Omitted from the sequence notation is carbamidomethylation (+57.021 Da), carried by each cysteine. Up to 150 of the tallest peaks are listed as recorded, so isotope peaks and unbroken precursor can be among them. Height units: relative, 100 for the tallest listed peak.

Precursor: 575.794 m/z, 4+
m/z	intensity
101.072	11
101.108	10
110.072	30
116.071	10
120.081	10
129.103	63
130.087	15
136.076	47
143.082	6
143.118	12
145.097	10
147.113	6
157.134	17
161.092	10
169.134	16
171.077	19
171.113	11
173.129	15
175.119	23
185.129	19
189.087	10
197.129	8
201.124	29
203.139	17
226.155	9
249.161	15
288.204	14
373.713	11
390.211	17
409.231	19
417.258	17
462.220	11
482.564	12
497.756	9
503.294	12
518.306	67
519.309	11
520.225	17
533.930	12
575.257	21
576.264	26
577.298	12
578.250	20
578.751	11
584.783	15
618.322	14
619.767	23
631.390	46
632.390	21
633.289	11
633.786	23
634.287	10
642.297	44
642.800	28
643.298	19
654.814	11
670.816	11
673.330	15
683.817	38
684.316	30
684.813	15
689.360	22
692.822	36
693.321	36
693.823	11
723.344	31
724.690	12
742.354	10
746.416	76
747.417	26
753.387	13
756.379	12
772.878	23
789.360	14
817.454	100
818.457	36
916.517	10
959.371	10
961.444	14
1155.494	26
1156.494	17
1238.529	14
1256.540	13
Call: KPVLRDGDGDDDTVADITNRK - almost certain
Elemental formula: C94H158N30O37; Explained intensity: 58%; Bonds covered: 11 of 20; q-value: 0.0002; From protein: Scinderin (SCIN, A0A3Q2KS36); Residues: 227-247; Protein's organism: Equus caballus; Observed mass: 2299.147 Da; Order taken from the database: V3-D11, N19-R20
Peak annotations: 147.113 y1+; 417.258 y3+; 518.306 y4+; 631.390 y5+; 746.416 y6+; 373.713 y6++; 817.454 y7+; 409.231 y7++; 916.517 y8+; 724.690 y20+++; 226.155 b2+; 584.783 b11++; 642.297 b12++; 692.822 b13++; 462.220 b13+++; 742.354 b14++; 129.103 y1-H2O+; 130.087 y1-NH3+; 633.289 b12-H2O++; 633.786 b12-NH3++; 683.817 b13-H2O++; 101.108 a1+; 143.118 internal-VA-CO; 169.134 internal-PV-CO; 171.113 internal-VA; 173.129 internal-TV-CO; 197.129 internal-PV; 201.124 internal-TV; 519.309 y4+ M+1; 632.390 y5+ M+1; 634.287 b12-NH3++ M+1; 642.800 b12++ M+1; 643.298 b12++ M+2; 684.316 b13-H2O++ M+1; 684.813 b13-H2O++ M+2; 693.321 b13++ M+1; 693.823 b13++ M+2; 747.417 y6+ M+1; 818.457 y7+ M+1

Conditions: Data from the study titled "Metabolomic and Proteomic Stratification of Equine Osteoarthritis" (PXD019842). Sample origin: Equus caballus. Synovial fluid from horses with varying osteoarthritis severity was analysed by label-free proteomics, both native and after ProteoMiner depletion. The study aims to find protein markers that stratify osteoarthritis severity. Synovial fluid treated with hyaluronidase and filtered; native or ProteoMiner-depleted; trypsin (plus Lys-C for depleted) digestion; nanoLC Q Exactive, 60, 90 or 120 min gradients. Recorded for this sample: material: synovial fluid; extract: ProteoMiner depleted. Protein digestion was performed with trypsin. The measurements were made on Q Exactive.